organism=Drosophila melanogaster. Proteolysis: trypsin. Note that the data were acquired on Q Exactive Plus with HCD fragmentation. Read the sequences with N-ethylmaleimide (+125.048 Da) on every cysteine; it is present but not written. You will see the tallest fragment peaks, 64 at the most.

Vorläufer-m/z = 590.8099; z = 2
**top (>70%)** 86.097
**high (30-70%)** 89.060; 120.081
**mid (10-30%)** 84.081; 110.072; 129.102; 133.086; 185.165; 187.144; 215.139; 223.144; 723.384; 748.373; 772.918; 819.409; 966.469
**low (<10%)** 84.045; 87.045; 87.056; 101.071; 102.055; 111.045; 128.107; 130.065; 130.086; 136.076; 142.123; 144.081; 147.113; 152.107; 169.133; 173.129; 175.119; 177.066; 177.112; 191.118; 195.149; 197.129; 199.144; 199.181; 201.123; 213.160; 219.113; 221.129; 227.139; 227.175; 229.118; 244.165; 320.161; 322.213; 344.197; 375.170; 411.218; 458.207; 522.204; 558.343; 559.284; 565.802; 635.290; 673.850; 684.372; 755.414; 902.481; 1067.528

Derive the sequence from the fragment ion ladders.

Precursor at m/z 590.8099 and 2+, hence neutral mass 1179.605 Da.

With water plus a proton (19.018) as the starting point, the y ladder from the C-terminus reads:
y1 147.113: +128.095 = K
y2 375.170: +228.057 = C(+125.05)
y3 522.204: +147.034 = M(+15.99)
y4 635.290: +113.086 = L/I
y5 748.373: +113.083 = L/I
y6 819.409: +71.036 = A
y8 1067.528: +248.119 = a gap consistent with F + T
Mass difference, last y ion to MH+: 113.08 = L/I

From these steps alone: L{248.119}ALLM(ox)CK. Mass does not tell L from I, so L stands for either.

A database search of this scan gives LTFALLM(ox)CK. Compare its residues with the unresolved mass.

248.119 Da is TF, whose residues add up to 248.116.
The whole peptide comes to 1179.603 Da, against 1179.605 measured.

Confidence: 99%
Labelled peaks: 84.081 = imm K-NH3, 86.097 = imm L/I, 120.081 = imm F, 129.102 = y1-H2O, 130.086 = y1-NH3, 147.113 = y1, 187.144 = a2, 191.118 = int FA-CO, 197.129 = b2-H2O, 199.181 = int LL-CO, 215.139 = b2, 219.113 = int FA, 227.175 = int LL, 320.161 = int TFA, 344.197 = b3-H2O, 375.170 = y2, 458.207 = y3-CH4SO, 522.204 = y3, 635.290 = y4, 684.372 = y5-CH4SO, 748.373 = y5, 755.414 = y6-CH4SO, 819.409 = y6, 902.481 = y7-CH4SO, 1067.528 = y8